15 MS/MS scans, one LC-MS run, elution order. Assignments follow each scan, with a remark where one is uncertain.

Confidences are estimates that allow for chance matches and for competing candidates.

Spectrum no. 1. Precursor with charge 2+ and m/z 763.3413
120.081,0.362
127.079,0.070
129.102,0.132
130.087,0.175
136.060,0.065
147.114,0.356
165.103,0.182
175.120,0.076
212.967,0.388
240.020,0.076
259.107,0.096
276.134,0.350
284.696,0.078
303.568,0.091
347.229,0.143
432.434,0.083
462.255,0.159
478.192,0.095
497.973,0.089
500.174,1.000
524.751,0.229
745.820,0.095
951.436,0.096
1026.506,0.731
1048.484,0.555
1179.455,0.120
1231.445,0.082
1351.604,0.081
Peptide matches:
* FQSDPPAPSDDSIK + a sodium ion in place of a proton (+21.982 Da) (site open) 0.40
Peaks accounted for: {"y1": 147.114, "y3": 347.229, "y4": 462.255, "y9": 951.436, "y10": 1048.484, "y10^2": 524.751, "b2": 276.134, "b4": 478.192, "b11": 1179.455, "y1-H2O": 129.102, "y1-NH3": 130.087, "b2-NH3": 259.107, "imm F": 120.081}

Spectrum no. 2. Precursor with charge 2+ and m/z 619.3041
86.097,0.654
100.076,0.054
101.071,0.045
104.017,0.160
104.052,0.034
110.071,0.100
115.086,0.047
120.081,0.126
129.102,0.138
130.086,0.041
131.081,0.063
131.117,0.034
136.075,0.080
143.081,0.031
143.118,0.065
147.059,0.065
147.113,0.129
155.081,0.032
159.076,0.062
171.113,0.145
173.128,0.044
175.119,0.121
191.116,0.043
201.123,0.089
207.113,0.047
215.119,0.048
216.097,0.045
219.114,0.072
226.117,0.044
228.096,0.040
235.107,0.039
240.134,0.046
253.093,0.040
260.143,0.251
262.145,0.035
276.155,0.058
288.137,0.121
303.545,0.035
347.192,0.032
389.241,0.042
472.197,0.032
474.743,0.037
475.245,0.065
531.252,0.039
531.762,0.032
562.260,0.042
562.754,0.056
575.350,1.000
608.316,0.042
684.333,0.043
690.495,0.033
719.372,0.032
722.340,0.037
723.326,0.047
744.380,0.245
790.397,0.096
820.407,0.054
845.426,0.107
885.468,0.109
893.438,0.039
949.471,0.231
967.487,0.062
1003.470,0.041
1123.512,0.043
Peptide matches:
* IC(+71.04)GGLDM(+15.99)LAEK via the M+1 peak 0.90
Modifications: propionamide on C2 and oxidation on M7; Formula: C51H89N13O18S2; Bonds covered: 6 of 10
Peaks accounted for: {"y1": 147.113, "y2": 276.155, "y3": 347.192, "y6": 722.340, "y9": 949.471, "y10": 1123.512, "y10^2": 562.260, "b2": 288.137, "y1-H2O": 129.102, "y1-NH3": 130.086, "y9-CH4SO": 885.468, "a2": 260.143, "imm L/I": 86.097, "imm M": 104.052}

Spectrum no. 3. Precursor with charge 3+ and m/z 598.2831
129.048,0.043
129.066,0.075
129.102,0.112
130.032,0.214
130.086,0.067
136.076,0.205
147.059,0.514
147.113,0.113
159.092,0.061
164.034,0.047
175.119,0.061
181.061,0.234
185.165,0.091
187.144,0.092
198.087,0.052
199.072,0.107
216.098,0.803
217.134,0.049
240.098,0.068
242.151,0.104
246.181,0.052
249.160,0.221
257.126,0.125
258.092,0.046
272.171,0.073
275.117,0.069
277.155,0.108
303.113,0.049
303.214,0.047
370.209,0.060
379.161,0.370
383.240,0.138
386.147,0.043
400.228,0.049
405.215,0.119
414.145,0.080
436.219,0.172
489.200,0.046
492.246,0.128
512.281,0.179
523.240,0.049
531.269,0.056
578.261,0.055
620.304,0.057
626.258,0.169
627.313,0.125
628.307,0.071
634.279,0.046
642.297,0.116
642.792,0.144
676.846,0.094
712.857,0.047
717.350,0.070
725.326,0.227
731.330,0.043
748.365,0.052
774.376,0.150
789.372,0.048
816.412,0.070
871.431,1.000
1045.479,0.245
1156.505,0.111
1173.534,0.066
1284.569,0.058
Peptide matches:
* SQYLQQC(+71.04)PFDEHVK 0.99
Modifications: propionamide on C7; Formula: C79H117N21O25S; Bonds covered: 12 of 13
Peaks accounted for: {"y1": 147.113, "y2": 246.181, "y3": 383.240, "y4": 512.281, "y5": 627.313, "y6": 774.376, "y7": 871.431, "y7^2": 436.219, "y8": 1045.479, "y8^2": 523.240, "y9": 1173.534, "y12^2": 789.372, "b2": 216.098, "b3": 379.161, "b4": 492.246, "b5": 620.304, "b6": 748.365, "y1-H2O": 129.102, "y1-NH3": 130.086, "y9-NH3": 1156.505, "y9-H2O^2": 578.261, "y10-NH3": 1284.569, "y10-H2O^2": 642.297, "y10-NH3^2": 642.792, "b2-H2O": 198.087, "b2-NH3": 199.072, "b6-NH3": 731.330, "int(LQ)": 242.151, "int(YL-CO)": 249.160, "int(QQ)": 257.126, "int(QC(+71.04)-CO)": 275.117, "int(YL)": 277.155, "int(QC(+71.04))": 303.113, "int(LQQ)": 370.209, "int(QYL)": 405.215, "int(PFDE)": 489.200, "int(PFDEH)": 626.258, "int(PFDEHV)": 725.326, "imm Y": 136.076}

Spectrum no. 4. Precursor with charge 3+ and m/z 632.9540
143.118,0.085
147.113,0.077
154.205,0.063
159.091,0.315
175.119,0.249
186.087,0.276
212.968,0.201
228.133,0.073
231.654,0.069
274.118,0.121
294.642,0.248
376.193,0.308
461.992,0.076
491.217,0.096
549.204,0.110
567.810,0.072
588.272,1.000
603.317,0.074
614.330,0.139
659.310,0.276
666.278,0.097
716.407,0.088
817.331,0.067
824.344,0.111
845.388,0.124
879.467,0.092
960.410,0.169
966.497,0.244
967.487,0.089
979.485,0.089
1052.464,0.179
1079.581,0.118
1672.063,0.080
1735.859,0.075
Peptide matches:
* EHN(+0.98)GQVTGIDWAPDSNR 0.85
* EHNGQ(+0.98)VTGIDWAPDSNR 0.05
The doubt is over which residue is modified.
Modifications: deamidation on N3; Formula: C79H117N25O30; Bonds covered: 9 of 16
Peaks accounted for for the first candidate: {"y1": 175.119, "y3": 376.193, "y4": 491.217, "y5": 588.272, "y5^2": 294.642, "y6": 659.310, "y7": 845.388, "y8": 960.410, "b6": 666.278, "b8": 824.344, "b10": 1052.464, "b5-H2O": 549.204, "int(GQ)": 186.087, "int(QV)": 228.133, "imm W": 159.091}

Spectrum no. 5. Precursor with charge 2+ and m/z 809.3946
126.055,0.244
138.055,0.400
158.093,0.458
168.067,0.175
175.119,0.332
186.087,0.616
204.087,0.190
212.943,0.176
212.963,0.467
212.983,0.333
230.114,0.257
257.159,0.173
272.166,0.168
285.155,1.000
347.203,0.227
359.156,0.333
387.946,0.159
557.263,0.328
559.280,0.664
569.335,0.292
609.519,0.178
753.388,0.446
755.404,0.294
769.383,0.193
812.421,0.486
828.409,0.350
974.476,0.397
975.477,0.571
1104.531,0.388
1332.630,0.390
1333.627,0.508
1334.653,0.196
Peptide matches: unidentified

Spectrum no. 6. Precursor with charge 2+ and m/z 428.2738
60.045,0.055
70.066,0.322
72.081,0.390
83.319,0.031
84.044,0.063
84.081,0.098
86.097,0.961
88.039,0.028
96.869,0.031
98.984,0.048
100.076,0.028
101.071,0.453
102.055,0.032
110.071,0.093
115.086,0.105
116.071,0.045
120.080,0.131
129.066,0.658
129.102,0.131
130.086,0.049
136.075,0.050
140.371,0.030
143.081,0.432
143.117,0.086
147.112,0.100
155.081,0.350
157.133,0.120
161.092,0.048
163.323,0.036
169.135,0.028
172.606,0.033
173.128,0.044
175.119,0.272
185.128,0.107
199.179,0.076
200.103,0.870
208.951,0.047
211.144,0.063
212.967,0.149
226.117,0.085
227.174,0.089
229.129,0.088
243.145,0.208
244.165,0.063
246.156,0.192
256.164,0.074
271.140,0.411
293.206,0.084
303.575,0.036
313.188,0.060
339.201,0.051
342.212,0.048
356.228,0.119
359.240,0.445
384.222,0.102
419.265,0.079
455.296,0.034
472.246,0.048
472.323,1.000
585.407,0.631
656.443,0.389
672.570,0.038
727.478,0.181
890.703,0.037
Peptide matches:
* GAAAILLAR 0.99
Modifications: none; Formula: C38H70N12O10; Bonds covered: 7 of 8
Peaks accounted for: {"y1": 175.119, "y2": 246.156, "y3": 359.240, "y4": 472.323, "y5": 585.407, "y5^2": 293.206, "y6": 656.443, "y7": 727.478, "b2": 129.066, "b3": 200.103, "b4": 271.140, "b5": 384.222, "y2-NH3": 229.129, "y3-NH3": 342.212, "y4-NH3": 455.296, "a2": 101.071, "a4": 243.145, "a5": 356.228, "prec-H2O^2": 419.265, "int(AA-CO)": 115.086, "int(AA)": 143.081, "int(AI-CO)": 157.133, "int(AI)": 185.128, "int(IL-CO)": 199.179, "int(IL)": 227.174, "int(AAI)": 256.164, "imm L/I": 86.097}

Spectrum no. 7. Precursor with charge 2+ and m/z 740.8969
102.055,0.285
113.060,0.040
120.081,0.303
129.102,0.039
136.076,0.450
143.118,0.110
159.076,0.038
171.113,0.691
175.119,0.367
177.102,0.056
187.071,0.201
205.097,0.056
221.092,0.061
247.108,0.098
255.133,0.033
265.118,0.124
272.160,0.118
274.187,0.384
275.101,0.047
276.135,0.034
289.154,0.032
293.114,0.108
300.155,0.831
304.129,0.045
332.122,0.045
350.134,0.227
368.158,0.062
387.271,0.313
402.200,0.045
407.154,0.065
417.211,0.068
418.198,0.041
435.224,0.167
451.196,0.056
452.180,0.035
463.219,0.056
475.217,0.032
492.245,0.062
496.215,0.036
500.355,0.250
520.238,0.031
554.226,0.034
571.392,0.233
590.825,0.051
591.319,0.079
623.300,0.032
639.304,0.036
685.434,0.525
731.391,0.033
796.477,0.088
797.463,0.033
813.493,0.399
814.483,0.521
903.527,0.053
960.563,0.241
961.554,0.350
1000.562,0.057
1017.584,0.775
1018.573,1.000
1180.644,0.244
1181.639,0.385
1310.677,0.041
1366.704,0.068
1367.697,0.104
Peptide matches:
* LGEYGFQ(+0.98)NALIVR 0.60
* LGEYGFQNALIVR via the M+1 peak 0.35
Either deamidation, or the instrument picked a heavier isotope.
Peaks accounted for for the first candidate: {"y1": 175.119, "y2": 274.187, "y3": 387.271, "y4": 500.355, "y5": 571.392, "y6": 685.434, "y7": 814.483, "y8": 961.554, "y9": 1018.573, "y10": 1181.639, "y10^2": 591.319, "y11": 1310.677, "y12": 1367.697, "b2": 171.113, "b3": 300.155, "b4": 463.219, "b5": 520.238, "a2": 143.118, "a3": 272.160, "a4": 435.224, "a5": 492.245, "int(GE-CO)": 159.076, "int(GF-CO)": 177.102, "int(GE)": 187.071, "int(GF)": 205.097, "int(YG)": 221.092, "int(EY-CO)": 265.118, "int(EY-H2O)": 275.101, "int(EY)": 293.114, "int(GEY-H2O)": 332.122, "int(GEY)": 350.134, "int(YGF)": 368.158, "int(GEYG)": 407.154, "imm E": 102.055, "imm F": 120.081, "imm Y": 136.076}

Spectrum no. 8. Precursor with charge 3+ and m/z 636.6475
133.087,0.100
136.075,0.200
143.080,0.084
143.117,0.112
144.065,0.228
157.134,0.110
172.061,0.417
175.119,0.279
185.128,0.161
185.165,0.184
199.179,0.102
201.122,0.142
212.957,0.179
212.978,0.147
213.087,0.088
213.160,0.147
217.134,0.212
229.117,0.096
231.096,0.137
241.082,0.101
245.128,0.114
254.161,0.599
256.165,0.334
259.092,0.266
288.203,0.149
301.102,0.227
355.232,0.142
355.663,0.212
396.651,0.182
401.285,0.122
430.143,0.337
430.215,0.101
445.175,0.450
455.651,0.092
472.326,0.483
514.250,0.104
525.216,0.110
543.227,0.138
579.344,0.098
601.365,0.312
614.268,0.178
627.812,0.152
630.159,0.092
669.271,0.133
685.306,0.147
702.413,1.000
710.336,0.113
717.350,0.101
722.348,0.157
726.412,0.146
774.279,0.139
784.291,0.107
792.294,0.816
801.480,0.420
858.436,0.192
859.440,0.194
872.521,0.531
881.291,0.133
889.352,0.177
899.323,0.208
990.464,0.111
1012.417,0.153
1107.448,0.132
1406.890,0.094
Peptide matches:
* RPSANC(+47.98)DPFAVTEALIR 0.80
Peaks accounted for: {"y1": 175.119, "y2": 288.203, "y3": 401.285, "y4": 472.326, "y5": 601.365, "y6": 702.413, "y7": 801.480, "y8": 872.521, "b2": 254.161, "b7": 792.294, "b7^2": 396.651, "b8": 889.352, "b8^2": 445.175, "b10": 1107.448, "b7-H2O": 774.279, "int(AL-CO)": 157.134, "int(AL)": 185.128, "int(VT)": 201.122, "int(DP)": 213.087, "int(PF-CO)": 217.134, "int(TE)": 231.096, "int(PF)": 245.128}

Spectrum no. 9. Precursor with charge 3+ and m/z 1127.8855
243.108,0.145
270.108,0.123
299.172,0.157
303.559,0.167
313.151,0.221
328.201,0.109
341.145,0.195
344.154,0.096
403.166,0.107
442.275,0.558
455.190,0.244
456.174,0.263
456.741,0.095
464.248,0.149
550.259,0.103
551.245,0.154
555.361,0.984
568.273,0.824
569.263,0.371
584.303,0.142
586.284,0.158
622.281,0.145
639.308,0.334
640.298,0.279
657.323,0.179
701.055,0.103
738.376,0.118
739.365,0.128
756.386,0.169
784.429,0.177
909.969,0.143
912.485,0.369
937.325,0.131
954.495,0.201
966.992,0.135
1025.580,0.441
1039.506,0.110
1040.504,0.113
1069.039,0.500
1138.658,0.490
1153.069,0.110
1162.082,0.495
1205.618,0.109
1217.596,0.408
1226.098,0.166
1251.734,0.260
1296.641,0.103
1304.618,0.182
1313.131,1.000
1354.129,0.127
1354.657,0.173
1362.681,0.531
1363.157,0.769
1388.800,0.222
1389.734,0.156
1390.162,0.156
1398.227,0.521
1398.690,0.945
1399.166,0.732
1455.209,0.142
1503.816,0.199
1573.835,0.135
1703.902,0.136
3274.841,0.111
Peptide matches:
* ETGANLAVC(+71.04)QWGFDDEANHLLLQNDLPAVR via the M+1 peak 0.98
Modifications: propionamide on C9; Formula: C147H226N42O48S; Bonds covered: 15 of 29
Peaks accounted for: {"y4": 442.275, "y5": 555.361, "y7": 784.429, "y8": 912.485, "y8^2": 456.741, "y9": 1025.580, "y10": 1138.658, "y11": 1251.734, "y12": 1388.800, "y17^2": 966.992, "y19^2": 1069.039, "y20^2": 1162.082, "y21^2": 1226.098, "y22^2": 1313.131, "y23^2": 1362.681, "b6": 586.284, "b7": 657.323, "b8": 756.386, "y3-NH3": 328.201, "y20-H2O^2": 1153.069, "y21-NH3^2": 1217.596, "y22-NH3^2": 1304.618, "y23-NH3^2": 1354.129, "b3-H2O": 270.108, "b4-H2O": 341.145, "b5-H2O": 455.190, "b5-NH3": 456.174, "b6-H2O": 568.273, "b6-NH3": 569.263, "b7-H2O": 639.308, "b7-NH3": 640.298, "b8-H2O": 738.376, "b8-NH3": 739.365, "b10-H2O": 1040.504, "int(QN)": 243.108, "int(ANL)": 299.172, "int(TGAN)": 344.154}

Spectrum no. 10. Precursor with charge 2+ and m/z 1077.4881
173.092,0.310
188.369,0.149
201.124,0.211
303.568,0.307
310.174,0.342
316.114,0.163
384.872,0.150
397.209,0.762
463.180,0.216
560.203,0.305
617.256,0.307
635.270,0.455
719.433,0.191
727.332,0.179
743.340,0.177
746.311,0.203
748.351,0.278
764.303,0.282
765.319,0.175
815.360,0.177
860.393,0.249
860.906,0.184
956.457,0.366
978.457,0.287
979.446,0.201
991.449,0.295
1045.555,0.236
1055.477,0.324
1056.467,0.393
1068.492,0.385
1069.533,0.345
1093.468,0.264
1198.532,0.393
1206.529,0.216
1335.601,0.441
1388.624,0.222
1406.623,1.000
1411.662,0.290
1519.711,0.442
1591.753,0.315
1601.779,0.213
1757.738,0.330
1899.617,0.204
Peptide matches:
* TAFDEAIAELDTLSEESYK + a sodium ion in place of a proton (+21.982 Da) (site open) 0.90
Peaks accounted for: {"y2": 310.174, "y3": 397.209, "y6": 764.303, "y8": 978.457, "y9": 1093.468, "y10": 1206.529, "y11": 1335.601, "y12": 1406.623, "y13": 1519.711, "y15^2": 860.393, "y17^2": 991.449, "b2": 173.092, "b6": 635.270, "b7": 748.351, "b16": 1757.738, "y6-H2O": 746.311, "y12-H2O": 1388.624, "b6-H2O": 617.256, "prec-H2O^2": 1068.492, "int(LS)": 201.124, "int(DEA)": 316.114, "int(AFDE)": 463.180}

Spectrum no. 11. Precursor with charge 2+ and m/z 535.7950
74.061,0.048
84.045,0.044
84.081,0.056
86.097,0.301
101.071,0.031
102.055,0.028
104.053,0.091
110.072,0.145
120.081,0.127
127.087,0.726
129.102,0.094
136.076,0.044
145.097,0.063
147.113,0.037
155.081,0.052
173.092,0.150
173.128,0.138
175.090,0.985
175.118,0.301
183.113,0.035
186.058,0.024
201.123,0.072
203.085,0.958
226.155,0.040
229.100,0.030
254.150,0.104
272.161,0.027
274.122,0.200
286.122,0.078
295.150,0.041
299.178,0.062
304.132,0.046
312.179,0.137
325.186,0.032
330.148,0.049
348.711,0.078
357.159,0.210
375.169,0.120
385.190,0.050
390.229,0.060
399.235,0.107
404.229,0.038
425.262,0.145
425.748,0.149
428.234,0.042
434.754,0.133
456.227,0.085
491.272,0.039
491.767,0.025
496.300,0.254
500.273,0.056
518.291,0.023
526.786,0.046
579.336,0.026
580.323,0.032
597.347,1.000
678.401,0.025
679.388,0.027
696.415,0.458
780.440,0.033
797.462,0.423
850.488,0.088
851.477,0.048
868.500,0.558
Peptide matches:
* AMATVTALHR 0.99
Modifications: none; Formula: C45H79N15O13S; Bonds covered: 9 of 9
Peaks accounted for: {"y1": 175.118, "y2": 312.179, "y3": 425.262, "y4": 496.300, "y5": 597.347, "y5^2": 299.178, "y6": 696.415, "y6^2": 348.711, "y7": 797.462, "y7^2": 399.235, "y8": 868.500, "y8^2": 434.754, "y9^2": 500.273, "b2": 203.085, "b3": 274.122, "b4": 375.169, "y2-NH3": 295.150, "y5-H2O": 579.336, "y5-NH3": 580.323, "y6-H2O": 678.401, "y6-NH3": 679.388, "y7-NH3": 780.440, "y7-H2O^2": 390.229, "y8-H2O": 850.488, "y8-NH3": 851.477, "y8-H2O^2": 425.748, "y9-H2O^2": 491.272, "b4-H2O": 357.159, "b5-H2O": 456.227, "a2": 175.090, "prec-H2O^2": 526.786, "int(AT-CO)": 145.097, "int(AT-H2O)": 155.081, "int(AT)": 173.092, "int(TV-CO)": 173.128, "int(TV-H2O)": 183.113, "int(TV)": 201.123, "int(ATV-H2O)": 254.150, "int(ATV)": 272.161, "int(MAT-H2O)": 286.122, "int(MAT)": 304.132, "imm T": 74.061, "imm L/I": 86.097, "imm M": 104.053, "imm H": 110.072}

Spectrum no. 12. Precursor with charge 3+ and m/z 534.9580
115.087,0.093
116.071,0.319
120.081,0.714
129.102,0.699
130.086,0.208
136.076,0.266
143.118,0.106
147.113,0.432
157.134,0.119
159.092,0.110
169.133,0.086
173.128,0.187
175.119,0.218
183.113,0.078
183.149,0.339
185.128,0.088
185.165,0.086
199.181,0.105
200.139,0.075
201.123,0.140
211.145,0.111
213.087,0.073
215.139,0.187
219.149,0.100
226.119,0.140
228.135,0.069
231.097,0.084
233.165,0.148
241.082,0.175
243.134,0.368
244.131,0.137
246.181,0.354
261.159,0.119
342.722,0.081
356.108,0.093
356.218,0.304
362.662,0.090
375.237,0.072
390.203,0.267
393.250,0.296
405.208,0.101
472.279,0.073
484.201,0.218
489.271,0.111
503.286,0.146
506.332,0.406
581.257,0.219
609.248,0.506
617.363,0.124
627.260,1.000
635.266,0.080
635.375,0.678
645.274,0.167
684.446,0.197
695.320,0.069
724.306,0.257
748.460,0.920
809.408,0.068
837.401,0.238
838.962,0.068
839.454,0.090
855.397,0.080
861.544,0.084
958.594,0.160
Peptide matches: no confident match

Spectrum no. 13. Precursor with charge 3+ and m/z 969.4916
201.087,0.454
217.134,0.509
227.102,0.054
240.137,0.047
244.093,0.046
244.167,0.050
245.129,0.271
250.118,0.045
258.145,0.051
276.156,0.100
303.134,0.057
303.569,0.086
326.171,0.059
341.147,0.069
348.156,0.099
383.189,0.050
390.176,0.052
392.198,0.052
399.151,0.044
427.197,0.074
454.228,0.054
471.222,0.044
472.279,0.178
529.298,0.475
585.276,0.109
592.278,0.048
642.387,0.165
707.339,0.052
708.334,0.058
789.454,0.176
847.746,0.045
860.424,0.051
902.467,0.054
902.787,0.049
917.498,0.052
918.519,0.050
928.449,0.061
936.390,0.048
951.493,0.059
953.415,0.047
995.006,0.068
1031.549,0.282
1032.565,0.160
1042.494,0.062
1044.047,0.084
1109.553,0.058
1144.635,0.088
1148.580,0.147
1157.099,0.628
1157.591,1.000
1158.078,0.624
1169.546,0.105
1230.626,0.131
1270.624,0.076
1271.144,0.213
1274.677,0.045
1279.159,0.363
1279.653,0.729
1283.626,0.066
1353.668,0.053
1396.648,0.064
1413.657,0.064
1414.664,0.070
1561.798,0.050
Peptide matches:
* EAFPFPEVSRDELNEINQFLGPVEK via the M+2 peak 0.99
Modifications: none; Formula: C132H198N32O42; Bonds covered: 13 of 24
Peaks accounted for: {"y2": 276.156, "y4": 472.279, "y5": 529.298, "y6": 642.387, "y7": 789.454, "y8": 917.498, "y9": 1031.549, "y10": 1144.635, "y18^2": 1044.047, "y20^2": 1157.099, "y21^2": 1230.626, "y22^2": 1279.159, "b2": 201.087, "b3": 348.156, "b5": 592.278, "y2-H2O": 258.145, "y20-NH3^2": 1148.580, "y22-NH3^2": 1270.624, "b4-H2O": 427.197, "b16-H2O^2": 928.449, "int(PEV)": 326.171, "int(NQF)": 390.176, "int(FPF)": 392.198, "int(PFPE)": 471.222, "y20^2 iso1": 1157.591, "y22^2 iso1": 1279.653}

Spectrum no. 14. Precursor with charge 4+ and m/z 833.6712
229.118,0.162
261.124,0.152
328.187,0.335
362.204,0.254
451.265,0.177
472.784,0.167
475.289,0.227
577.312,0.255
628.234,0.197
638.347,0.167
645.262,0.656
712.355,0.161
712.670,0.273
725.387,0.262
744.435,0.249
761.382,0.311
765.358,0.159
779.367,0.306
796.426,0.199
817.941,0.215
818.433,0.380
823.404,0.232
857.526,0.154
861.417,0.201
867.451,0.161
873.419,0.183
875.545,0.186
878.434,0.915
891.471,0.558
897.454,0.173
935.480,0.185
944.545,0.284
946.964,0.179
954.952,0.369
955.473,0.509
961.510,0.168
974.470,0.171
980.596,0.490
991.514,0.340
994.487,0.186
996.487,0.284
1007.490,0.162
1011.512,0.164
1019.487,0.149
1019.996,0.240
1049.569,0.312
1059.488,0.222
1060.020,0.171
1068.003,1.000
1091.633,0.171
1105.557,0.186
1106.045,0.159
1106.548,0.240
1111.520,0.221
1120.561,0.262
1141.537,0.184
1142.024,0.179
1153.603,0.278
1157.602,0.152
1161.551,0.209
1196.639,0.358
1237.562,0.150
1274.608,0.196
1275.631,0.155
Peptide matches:
* IIHSPLTIC(+71.04)FPEYTGANKYDEAASYIQSK via the M+1 peak 0.90
Modifications: propionamide on C9; Formula: C151H228N36O47S; Bonds covered: 16 of 28
Peaks accounted for: {"y3": 362.204, "y4": 475.289, "y5": 638.347, "y6": 725.387, "y7": 796.426, "y8": 867.451, "y9": 996.487, "y10": 1111.520, "y11": 1274.608, "y16^2": 873.419, "y17^2": 954.952, "y18^2": 1019.487, "y19^2": 1068.003, "y20^2": 1141.537, "b4": 451.265, "b8": 875.545, "b9": 1049.569, "b10": 1196.639, "y19-NH3^2": 1059.488, "b7-H2O": 744.435, "b8-H2O": 857.526, "y18^2 iso1": 1019.996}

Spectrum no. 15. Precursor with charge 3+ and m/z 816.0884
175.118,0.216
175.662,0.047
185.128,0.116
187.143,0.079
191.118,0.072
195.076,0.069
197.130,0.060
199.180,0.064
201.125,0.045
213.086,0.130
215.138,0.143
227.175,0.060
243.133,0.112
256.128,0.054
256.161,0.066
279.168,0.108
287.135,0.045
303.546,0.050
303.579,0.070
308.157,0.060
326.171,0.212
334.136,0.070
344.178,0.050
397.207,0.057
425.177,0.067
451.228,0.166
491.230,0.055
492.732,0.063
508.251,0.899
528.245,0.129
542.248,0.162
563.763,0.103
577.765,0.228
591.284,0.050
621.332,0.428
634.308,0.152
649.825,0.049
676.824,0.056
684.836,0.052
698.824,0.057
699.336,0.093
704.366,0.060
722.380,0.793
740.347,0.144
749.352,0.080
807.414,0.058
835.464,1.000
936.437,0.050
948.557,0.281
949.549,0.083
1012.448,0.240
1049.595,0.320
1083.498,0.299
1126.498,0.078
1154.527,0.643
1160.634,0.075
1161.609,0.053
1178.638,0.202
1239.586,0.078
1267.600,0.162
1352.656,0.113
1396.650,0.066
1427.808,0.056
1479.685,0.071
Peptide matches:
* AFDMVHDPVAALETLLTLGFER via the M+1 peak 0.99
Modifications: none; Formula: C111H173N27O33S; Bonds covered: 13 of 21
Peaks accounted for: {"y1": 175.118, "y3": 451.228, "y4": 508.251, "y5": 621.332, "y6": 722.380, "y7": 835.464, "y9": 1049.595, "y10": 1178.638, "b3": 334.136, "b9": 1012.448, "b10": 1083.498, "b10^2": 542.248, "b11": 1154.527, "b11^2": 577.765, "b12": 1267.600, "b12^2": 634.308, "b13": 1396.650, "b13^2": 698.824, "b14^2": 749.352, "y2-NH3": 287.135, "y6-H2O": 704.366, "y10-H2O": 1160.634, "y10-NH3": 1161.609, "b14-H2O": 1479.685, "b14-H2O^2": 740.347, "a2": 191.118, "int(AL)": 185.128, "int(TL-CO)": 187.143, "int(PV)": 197.130, "int(LL-CO)": 199.180, "int(DP)": 213.086, "int(TL)": 215.138, "int(LL)": 227.175, "int(LE)": 243.133, "int(LET-H2O)": 326.171, "int(LET)": 344.178}

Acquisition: The sample material stems from Bos taurus. The sample: strain: German Holstein; material: kidney cortex and medulla; medium: total mixed ration, 15% crude protein. Proteins were cut into peptides with trypsin. Run on Q Exactive HF.